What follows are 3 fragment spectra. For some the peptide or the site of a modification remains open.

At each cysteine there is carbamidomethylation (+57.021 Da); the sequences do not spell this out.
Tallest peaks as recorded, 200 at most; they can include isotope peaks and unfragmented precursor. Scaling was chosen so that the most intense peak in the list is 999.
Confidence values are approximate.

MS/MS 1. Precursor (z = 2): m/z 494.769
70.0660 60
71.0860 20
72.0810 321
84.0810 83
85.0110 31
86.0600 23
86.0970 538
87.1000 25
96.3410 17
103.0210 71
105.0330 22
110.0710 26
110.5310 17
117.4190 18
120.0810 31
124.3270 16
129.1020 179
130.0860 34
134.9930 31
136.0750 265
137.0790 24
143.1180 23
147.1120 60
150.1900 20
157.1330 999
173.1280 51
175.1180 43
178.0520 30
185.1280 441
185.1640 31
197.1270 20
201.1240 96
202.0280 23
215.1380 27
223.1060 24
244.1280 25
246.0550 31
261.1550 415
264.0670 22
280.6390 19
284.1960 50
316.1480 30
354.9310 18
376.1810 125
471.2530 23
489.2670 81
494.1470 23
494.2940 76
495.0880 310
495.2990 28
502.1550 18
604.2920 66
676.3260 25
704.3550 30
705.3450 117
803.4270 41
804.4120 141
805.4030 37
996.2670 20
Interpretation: AIVTDLN[Deamidated]NK [98%]
PTMs: deamidation on N7 | Calculated monoisotopic mass: 987.5237 Da | Explained intensity: 71% | Backbone bonds with an ion: 7 of 8 | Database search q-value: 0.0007 | Measured neutral mass: 987.523 Da | Residues whose order the peaks leave open: A1-I2
What each peak is: immonium V at 72.0810, immonium K-NH3 at 84.0810, immonium L/I at 86.0970, immonium L/I isotope at 87.1000, y1-H2O+ at 129.1020, y1-NH3+ at 130.0860, y1+ at 147.1120, a2+ at 157.1330, int VT-CO at 173.1280, b2+ at 185.1280, int VT at 201.1240, y2-NH3+ at 244.1280, y2+ at 261.1550, b3+ at 284.1960, int VTD at 316.1480, y3+ at 376.1810, y4-H2O+ at 471.2530, y4+ at 489.2670, y5+ at 604.2920, y6+ at 705.3450, y7+ at 804.4120

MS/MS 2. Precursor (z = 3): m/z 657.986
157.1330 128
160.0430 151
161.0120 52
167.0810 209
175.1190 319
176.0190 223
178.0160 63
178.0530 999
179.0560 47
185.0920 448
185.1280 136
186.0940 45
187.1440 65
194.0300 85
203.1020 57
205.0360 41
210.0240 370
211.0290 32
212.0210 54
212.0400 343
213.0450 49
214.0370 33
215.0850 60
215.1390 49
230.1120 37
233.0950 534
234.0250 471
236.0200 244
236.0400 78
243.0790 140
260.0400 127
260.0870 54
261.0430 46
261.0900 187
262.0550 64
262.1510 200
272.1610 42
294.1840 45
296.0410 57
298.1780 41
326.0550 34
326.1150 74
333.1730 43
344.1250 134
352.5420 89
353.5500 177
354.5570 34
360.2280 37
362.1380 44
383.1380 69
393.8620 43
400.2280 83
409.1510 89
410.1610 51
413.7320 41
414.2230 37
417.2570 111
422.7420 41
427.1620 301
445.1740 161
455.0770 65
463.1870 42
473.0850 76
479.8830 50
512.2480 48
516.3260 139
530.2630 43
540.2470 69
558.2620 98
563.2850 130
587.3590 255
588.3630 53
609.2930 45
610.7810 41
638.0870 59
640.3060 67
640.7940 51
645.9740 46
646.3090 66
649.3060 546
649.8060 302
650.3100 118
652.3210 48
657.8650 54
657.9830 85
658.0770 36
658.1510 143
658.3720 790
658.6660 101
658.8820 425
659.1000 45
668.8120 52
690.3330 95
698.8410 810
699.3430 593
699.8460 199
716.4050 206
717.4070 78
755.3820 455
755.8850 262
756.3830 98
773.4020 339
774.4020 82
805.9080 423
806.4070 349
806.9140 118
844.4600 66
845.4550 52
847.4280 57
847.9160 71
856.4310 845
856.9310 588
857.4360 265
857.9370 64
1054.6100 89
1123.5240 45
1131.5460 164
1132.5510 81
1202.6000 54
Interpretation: EMTTIVGDGTTQEAVNKR + a sodium ion in place of a proton (+21.982 Da) (site open) [90%]
Measured neutral mass: 1970.936 Da
What each peak is: y1+ at 175.1190, int TT-H2O at 185.0920, int TT-H2O isotope at 186.0940, int TI-CO at 187.1440, int TT at 203.1020, int TI at 215.1390, int TQ at 230.1120, a2+ at 233.0950, b2-H2O+ at 243.0790, b2+ at 261.0900, y5++ at 294.1840, b3-H2O+ at 344.1250, b3+ at 362.1380, y3-NH3+ at 400.2280, y7-H2O++ at 413.7320, y7-NH3++ at 414.2230, y3+ at 417.2570, b4-H2O+ at 445.1740, b4+ at 463.1870, y4+ at 516.3260, b5-H2O+ at 558.2620, y5+ at 587.3590, y5+ isotope at 588.3630, y12-H2O++ at 640.3060, y12-NH3++ at 640.7940, y12++ at 649.3060, y12++ isotope at 649.8060, y12++ 2nd isotope at 650.3100, precursor+++ at 657.9830, y13-NH3++ at 690.3330, y13++ at 698.8410, y13++ isotope at 699.3430, y13++ 2nd isotope at 699.8460, y6+ at 716.4050, y6+ isotope at 717.4070, y14++ at 755.3820, y14++ isotope at 755.8850, y14++ 2nd isotope at 756.3830, y15++ at 805.9080, y15++ isotope at 806.4070, y15++ 2nd isotope at 806.9140, y7+ at 844.4600, y16-H2O++ at 847.4280, y16-NH3++ at 847.9160, y16++ at 856.4310, y16++ isotope at 856.9310, y16++ 2nd isotope at 857.4360, y16++ 3rd isotope at 857.9370

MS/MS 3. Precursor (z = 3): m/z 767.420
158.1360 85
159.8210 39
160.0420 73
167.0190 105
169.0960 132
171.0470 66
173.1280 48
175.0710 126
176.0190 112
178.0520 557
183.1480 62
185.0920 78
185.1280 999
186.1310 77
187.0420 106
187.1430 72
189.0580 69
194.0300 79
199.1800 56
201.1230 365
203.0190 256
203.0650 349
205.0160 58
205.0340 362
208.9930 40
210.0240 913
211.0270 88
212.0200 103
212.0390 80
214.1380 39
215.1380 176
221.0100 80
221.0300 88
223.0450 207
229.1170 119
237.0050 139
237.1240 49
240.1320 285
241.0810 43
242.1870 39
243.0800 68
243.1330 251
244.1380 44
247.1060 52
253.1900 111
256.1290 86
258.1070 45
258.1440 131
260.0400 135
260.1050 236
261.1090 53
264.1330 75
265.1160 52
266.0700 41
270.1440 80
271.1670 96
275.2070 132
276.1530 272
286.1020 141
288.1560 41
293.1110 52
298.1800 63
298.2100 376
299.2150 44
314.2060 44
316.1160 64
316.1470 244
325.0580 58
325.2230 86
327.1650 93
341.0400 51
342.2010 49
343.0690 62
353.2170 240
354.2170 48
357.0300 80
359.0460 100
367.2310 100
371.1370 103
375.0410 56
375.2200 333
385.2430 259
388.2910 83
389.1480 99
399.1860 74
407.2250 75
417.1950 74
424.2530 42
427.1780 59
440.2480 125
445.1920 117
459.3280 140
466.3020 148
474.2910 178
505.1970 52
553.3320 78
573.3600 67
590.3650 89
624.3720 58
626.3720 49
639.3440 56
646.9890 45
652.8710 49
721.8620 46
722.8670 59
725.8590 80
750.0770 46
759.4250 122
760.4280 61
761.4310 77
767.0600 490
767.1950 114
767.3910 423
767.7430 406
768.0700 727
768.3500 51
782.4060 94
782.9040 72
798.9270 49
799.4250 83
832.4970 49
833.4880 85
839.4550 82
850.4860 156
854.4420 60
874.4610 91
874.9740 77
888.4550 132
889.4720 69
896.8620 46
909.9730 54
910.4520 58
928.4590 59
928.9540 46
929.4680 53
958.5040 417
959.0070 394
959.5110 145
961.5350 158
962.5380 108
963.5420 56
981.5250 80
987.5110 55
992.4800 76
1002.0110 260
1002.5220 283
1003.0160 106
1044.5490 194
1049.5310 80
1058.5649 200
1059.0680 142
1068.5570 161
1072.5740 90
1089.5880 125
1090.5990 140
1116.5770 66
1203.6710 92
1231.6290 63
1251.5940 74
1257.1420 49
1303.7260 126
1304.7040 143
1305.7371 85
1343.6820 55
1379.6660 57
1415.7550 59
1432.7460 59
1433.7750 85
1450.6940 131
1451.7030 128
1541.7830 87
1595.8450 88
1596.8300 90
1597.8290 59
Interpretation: no reliable match
Measured neutral mass: 2299.238 Da

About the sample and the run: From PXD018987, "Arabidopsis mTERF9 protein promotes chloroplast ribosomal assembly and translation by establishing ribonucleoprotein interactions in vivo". Species of origin: Arabidopsis thaliana. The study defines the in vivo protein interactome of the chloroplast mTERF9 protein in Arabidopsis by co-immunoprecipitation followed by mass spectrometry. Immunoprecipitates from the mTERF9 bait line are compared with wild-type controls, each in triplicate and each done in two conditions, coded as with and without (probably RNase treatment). Proteolytic enzyme: trypsin. Mass spectrometer: Q Exactive.